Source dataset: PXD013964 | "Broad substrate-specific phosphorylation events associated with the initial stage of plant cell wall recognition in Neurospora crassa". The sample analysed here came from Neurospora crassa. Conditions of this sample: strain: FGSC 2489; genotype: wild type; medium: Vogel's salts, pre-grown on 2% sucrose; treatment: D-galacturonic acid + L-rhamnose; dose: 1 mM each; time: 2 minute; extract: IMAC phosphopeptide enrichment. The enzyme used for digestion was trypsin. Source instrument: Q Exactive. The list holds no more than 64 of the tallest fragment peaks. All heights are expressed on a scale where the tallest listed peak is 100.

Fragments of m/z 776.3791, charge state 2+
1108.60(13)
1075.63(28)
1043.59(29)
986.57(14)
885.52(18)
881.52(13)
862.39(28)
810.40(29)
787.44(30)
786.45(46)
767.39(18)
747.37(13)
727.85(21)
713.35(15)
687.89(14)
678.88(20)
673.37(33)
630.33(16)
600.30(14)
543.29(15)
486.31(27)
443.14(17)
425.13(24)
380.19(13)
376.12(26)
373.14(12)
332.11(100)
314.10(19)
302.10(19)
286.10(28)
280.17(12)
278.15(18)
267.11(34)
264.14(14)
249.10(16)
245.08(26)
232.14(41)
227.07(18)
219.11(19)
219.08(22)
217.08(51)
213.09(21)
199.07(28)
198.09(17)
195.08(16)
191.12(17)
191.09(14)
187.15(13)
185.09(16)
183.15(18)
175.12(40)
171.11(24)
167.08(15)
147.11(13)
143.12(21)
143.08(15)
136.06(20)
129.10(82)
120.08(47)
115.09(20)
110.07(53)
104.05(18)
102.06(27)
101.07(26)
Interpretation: AAQS(+79.97)AGTVLSNSPIR
P(correct): 90%
Modified residues: phosphorylation on S4
Molecular formula: C61H107N20O25P
Calculated mass: 1550.7454 Da
Precursor mass error: -1.1 ppm
Backbone bonds with an ion: 7 of 14
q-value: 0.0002
Species: Neurospora crassa
Observed mass: 1550.744 Da
Fragment assignments: y7 = 786.45 | y1 = 175.12 | y6 = 673.37 | y10 = 1043.59 | immonium Q = 101.07 | a2 = 115.09 | y8 = 885.52 | prec-H2O 2+ = 767.39 | b2 = 143.08 | y9 = 986.57